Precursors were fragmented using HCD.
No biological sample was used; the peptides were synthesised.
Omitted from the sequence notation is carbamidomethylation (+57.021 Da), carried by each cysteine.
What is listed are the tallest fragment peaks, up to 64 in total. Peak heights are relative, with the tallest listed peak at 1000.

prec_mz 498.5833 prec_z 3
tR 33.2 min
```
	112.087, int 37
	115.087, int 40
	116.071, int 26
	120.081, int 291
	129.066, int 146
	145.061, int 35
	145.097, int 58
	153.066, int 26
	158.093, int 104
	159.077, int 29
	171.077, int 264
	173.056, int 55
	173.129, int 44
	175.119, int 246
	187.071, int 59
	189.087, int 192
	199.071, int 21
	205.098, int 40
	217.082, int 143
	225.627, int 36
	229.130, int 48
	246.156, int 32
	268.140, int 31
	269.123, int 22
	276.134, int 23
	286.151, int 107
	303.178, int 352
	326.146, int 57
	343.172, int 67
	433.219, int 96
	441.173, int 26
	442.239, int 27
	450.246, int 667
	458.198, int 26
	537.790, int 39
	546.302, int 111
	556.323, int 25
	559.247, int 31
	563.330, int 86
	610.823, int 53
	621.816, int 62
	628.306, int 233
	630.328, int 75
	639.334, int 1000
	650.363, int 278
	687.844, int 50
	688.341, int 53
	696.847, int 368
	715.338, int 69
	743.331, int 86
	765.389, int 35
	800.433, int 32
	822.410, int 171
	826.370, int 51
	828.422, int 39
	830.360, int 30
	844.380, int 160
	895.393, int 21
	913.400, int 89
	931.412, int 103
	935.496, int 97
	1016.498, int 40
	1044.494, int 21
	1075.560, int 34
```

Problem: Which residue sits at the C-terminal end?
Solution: R = arginine.

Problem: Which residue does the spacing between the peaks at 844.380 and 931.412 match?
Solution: The distance between the peaks is 87.032, which fits the residue mass of serine (S), 87.032.

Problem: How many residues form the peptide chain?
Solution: Residue count: 14.

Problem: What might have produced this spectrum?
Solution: TDGERIGDSLFGAR
Assignment confidence: very strong
Lower-ranked matches: none

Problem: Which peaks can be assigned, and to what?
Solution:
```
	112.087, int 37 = imm R-NH3
	115.087, int 40 = n/a
	116.071, int 26 = n/a
	120.081, int 291 = imm F
	129.066, int 146 = int. GA
	145.061, int 35 = int. DG-CO
	145.097, int 58 = n/a
	153.066, int 26 = n/a
	158.093, int 104 = y1-NH3+
	159.077, int 29 = int. GE-CO
	171.077, int 264 = n/a
	173.056, int 55 = int. DG
	173.129, int 44 = n/a
	175.119, int 246 = y1+
	187.071, int 59 = int. GE
	189.087, int 192 = a2+
	199.071, int 21 = b2-H2O+
	205.098, int 40 = int. FG
	217.082, int 143 = b2+
	225.627, int 36 = y4++
	229.130, int 48 = y2-NH3+
	246.156, int 32 = y2+
	268.140, int 31 = n/a
	269.123, int 22 = n/a
	276.134, int 23 = int. FGA
	286.151, int 107 = y3-NH3+
	303.178, int 352 = y3+
	326.146, int 57 = n/a
	343.172, int 67 = int. GER
	433.219, int 96 = y4-NH3+
	441.173, int 26 = n/a
	442.239, int 27 = int. RIGD
	450.246, int 667 = y4+
	458.198, int 26 = int. DGER
	537.790, int 39 = y10-NH3++
	546.302, int 111 = y10++
	556.323, int 25 = n/a
	559.247, int 31 = b5+
	563.330, int 86 = y5+
	610.823, int 53 = y11++
	621.816, int 62 = n/a
	628.306, int 233 = n/a
	630.328, int 75 = y12-H2O++
	639.334, int 1000 = y12++
	650.363, int 278 = y6+
	687.844, int 50 = y13-H2O++
	688.341, int 53 = y13-NH3++
	696.847, int 368 = y13++
	715.338, int 69 = n/a
	743.331, int 86 = n/a
	765.389, int 35 = y7+
	800.433, int 32 = n/a
	822.410, int 171 = y8+
	826.370, int 51 = b8-H2O+
	828.422, int 39 = n/a
	830.360, int 30 = n/a
	844.380, int 160 = b8+
	895.393, int 21 = n/a
	913.400, int 89 = b9-H2O+
	931.412, int 103 = b9+
	935.496, int 97 = y9+
	1016.498, int 40 = a10+
	1044.494, int 21 = b10+
	1075.560, int 34 = n/a
```

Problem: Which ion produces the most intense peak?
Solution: m/z 639.334 is identified as y12++, representing the last 12 residues (GERIGDSLFGAR), charge 2+.

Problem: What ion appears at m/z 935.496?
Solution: At m/z 935.496: y9+, corresponding to the last 9 residues (IGDSLFGAR), charge 1+.

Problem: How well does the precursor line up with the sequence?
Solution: +0.7 ppm, based on a calculated m/z of 498.5829.